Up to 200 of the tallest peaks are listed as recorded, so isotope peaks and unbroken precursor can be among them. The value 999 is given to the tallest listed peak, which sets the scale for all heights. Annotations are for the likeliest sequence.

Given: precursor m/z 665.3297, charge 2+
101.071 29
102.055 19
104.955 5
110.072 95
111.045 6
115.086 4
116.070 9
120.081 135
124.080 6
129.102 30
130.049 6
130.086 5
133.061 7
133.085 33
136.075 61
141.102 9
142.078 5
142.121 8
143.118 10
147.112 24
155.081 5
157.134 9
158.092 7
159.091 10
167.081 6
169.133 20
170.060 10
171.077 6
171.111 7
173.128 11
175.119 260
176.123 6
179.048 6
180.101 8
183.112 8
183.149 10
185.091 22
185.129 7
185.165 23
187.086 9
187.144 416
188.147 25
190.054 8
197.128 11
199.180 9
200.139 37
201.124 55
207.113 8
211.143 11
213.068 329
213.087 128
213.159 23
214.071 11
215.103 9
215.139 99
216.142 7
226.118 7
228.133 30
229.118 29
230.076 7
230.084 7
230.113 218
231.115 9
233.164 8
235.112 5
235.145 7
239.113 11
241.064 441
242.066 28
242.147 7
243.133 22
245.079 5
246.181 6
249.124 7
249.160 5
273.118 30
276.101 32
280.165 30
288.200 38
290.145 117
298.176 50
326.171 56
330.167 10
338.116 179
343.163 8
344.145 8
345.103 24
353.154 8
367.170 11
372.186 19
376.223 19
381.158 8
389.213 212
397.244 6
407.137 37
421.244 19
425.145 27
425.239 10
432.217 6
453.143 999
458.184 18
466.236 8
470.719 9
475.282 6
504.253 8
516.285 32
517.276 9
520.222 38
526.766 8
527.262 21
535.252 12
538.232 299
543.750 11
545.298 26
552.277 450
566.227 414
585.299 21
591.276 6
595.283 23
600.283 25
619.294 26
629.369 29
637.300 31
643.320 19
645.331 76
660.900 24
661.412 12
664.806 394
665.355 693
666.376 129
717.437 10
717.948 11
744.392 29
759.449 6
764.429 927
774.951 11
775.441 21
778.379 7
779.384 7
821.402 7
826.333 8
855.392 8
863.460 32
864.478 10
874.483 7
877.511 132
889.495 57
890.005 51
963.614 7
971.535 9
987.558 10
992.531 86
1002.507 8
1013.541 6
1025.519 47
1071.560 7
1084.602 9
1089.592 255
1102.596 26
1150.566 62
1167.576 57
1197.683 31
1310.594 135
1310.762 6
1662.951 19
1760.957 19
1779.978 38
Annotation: y1 175.12, y2 290.15, y3 389.21, y4 552.28, y6 764.43, y7 877.51, y8 992.53, y9 1089.59, y9^2 545.30, b2 241.06, b3 338.12, b4 453.14, b5 566.23, b7 778.38, y1-17 158.09, y2-17 273.12, y3-17 372.19, y4-17 535.25, a2 213.07, a4 425.15, a5 538.23, int PD-28 185.09, int IV-28 185.17, int DI-28 201.12, int PD 213.09, int IV 213.16, int VD 215.10, int DI 229.12, int PDI 326.17, int VLY 376.22, int PDIV 425.24, Imm-Y 136.08, y1 M+1 176.12, a2 M+1 214.07, b2 M+1 242.07
Sequence: C[Pyro-carbamidomethyl]PPDIVLYVDR [75%]
Neutral mass: 1328.645 Da

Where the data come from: The sample was taken from Arabidopsis thaliana. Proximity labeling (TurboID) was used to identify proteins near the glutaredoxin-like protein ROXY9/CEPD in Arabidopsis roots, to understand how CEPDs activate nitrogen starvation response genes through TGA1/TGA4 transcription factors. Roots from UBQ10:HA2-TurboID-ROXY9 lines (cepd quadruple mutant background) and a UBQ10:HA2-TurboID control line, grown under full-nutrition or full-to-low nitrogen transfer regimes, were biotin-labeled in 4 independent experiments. Sample conditions: strain: Col-0; material: root; treatment: biotin 150 µM, 1 h; extract: streptavidin pull-down of biotinylated proteins. The digesting enzyme was trypsin. Mass spectrometer: Q Exactive HF. Fragment m/z values are singly charged equivalents where a charge could be assigned, and as recorded otherwise.